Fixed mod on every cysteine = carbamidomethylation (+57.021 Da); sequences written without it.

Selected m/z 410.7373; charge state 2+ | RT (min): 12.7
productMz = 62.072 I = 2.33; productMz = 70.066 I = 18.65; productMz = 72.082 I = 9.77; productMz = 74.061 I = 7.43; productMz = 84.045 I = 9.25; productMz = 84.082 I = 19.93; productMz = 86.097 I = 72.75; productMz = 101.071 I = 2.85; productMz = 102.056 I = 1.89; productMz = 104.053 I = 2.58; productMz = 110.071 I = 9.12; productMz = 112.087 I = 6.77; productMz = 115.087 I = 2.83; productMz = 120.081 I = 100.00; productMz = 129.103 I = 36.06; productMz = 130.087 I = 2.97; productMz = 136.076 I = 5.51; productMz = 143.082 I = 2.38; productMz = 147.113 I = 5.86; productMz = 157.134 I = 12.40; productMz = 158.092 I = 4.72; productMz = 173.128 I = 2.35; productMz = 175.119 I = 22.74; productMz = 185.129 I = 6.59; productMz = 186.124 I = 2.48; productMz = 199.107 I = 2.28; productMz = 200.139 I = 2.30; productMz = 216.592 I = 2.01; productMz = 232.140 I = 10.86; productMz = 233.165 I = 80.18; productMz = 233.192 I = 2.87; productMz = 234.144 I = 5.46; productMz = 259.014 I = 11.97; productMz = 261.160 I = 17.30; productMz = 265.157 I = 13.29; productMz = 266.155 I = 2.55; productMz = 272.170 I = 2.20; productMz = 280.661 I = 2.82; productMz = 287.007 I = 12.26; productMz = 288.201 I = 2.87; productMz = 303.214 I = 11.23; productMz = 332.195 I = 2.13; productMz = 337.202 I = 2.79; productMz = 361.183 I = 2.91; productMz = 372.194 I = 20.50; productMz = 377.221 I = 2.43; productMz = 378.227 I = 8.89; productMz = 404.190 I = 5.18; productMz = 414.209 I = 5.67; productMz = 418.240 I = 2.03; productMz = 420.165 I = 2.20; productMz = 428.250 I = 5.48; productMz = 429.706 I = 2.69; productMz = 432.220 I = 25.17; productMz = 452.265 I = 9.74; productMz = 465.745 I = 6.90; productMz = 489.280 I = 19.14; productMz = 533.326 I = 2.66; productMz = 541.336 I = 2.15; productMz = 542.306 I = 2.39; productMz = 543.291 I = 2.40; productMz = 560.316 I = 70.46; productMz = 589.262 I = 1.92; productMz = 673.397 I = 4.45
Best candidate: FLAADRK
Probability correct: 0.99
PTMs: none | Chemical formula: C37H61N11O10 | Calculated monoisotopic mass: 819.4603 Da | Error: -0.3 ppm | Bonds covered: 6 of 6 | Taxon: Frankia alni | Order not fixed by the main ion series: none
Assignments: {"imm K-NH3": 84.082, "imm L/I": 86.097, "imm R-NH3": 112.087, "internal AA-CO": 115.087, "imm F": 120.081, "y1-H2O": 129.103, "y1-NH3": 130.087, "internal AA": 143.082, "y1": 147.113, "internal LA-CO": 157.134, "internal LA": 185.129, "a2": 233.165, "b2": 261.160, "y5^2": 280.661, "y2": 303.214, "b3": 332.195, "y6^2": 337.202, "internal AADR": 414.209, "y3": 418.240, "y4": 489.280, "y5-H2O": 542.306, "y5-NH3": 543.291, "y5": 560.316, "y6": 673.397}

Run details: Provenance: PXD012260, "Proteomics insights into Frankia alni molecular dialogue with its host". The origin of the sample is Frankia alni ACN14a. Sample details: strain: ACN14a. Proteins were proteolysed with trypsin. Spectra from Q Exactive.